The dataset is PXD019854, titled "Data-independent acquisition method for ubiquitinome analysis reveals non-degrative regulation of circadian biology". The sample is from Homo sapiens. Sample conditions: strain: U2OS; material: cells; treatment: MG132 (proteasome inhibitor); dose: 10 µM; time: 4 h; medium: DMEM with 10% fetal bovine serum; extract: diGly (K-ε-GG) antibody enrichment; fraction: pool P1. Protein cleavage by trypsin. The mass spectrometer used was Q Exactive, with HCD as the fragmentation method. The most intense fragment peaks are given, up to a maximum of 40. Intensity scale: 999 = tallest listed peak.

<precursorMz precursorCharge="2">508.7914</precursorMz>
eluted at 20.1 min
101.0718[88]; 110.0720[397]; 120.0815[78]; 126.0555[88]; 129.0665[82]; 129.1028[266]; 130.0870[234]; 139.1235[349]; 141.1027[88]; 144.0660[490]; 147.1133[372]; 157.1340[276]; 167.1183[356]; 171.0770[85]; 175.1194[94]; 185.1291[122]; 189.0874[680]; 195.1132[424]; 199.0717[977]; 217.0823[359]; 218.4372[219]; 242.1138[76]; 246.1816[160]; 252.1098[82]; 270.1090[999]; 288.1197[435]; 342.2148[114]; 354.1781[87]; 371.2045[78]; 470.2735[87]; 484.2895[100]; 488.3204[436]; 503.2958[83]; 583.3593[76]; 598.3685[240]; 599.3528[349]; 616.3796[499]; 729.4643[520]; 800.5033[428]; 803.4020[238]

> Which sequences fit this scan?
1) DTALQK[+114.0429]VK (99%)

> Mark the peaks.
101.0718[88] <imm. Q>; 110.0720[397] <?>; 120.0815[78] <?>; 126.0555[88] <?>; 129.0665[82] <?>; 129.1028[266] <y1-H2O>; 130.0870[234] <y1-NH3>; 139.1235[349] <?>; 141.1027[88] <?>; 144.0660[490] <?>; 147.1133[372] <y1>; 157.1340[276] <int(AL-CO)>; 167.1183[356] <?>; 171.0770[85] <?>; 175.1194[94] <?>; 185.1291[122] <int(AL)>; 189.0874[680] <a2>; 195.1132[424] <?>; 199.0717[977] <b2-H2O>; 217.0823[359] <b2>; 218.4372[219] <?>; 242.1138[76] <?>; 246.1816[160] <y2>; 252.1098[82] <?>; 270.1090[999] <b3-H2O>; 288.1197[435] <b3>; 342.2148[114] <int(K[+114.0429]V)>; 354.1781[87] <?>; 371.2045[78] <int(QK[+114.0429])>; 470.2735[87] <int(QK[+114.0429]V)>; 484.2895[100] <int(LQK[+114.0429])>; 488.3204[436] <y3>; 503.2958[83] <?>; 583.3593[76] <int(LQK[+114.0429]V)>; 598.3685[240] <y4-H2O>; 599.3528[349] <y4-NH3>; 616.3796[499] <y4>; 729.4643[520] <y5>; 800.5033[428] <y6>; 803.4020[238] <?>

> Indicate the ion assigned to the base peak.
The ion observed at m/z 270.1090 is b3-H2O. It represents the first 3 residues (DTA), charge 1+ after loss of water.

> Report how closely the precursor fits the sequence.
Taking 508.7904 as the calculated m/z, the error equals +2.0 ppm.

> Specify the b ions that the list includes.
b2 and b3.

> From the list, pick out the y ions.
y1, y2, y3, y4, y5 and y6.